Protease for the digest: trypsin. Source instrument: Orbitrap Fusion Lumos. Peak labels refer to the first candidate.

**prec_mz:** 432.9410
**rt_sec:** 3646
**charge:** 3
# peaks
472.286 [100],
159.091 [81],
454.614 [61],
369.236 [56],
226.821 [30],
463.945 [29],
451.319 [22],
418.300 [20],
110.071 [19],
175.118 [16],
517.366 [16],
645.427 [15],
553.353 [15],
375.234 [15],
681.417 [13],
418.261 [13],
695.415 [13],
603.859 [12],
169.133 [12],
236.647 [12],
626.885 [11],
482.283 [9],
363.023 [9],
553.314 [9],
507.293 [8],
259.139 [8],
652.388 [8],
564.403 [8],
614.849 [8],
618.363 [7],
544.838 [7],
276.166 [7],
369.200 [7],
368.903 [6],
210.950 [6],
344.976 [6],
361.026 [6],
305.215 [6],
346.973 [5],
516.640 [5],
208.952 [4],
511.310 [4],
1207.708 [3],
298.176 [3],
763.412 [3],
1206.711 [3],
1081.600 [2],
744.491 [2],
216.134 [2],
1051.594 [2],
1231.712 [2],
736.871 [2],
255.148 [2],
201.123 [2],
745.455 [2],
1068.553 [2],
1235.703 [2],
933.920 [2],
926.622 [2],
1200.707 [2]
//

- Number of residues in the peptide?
  Length: 9 residues.

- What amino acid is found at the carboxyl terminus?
  Arginine (R)

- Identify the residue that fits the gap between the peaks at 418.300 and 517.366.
  Measured gap 99.066 versus residue mass 99.068: a match to valine (V).

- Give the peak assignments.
  y1 = 175.118, y3 = 369.200, y4 = 482.283, y5 = 553.314, y6 = 652.388, b1 = 418.300, b2 = 517.366, b3 = 645.427, b4 = 744.491, y7-17 = 763.412, imm(H) = 110.071, cleaved tag = 305.215

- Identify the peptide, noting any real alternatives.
  [TMTpro]-LVQVALGHR
Match probability: 99%

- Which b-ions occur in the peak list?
  b1, b2, b3 and b4.

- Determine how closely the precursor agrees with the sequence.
  Computed m/z 432.9406, giving +1.0 ppm error.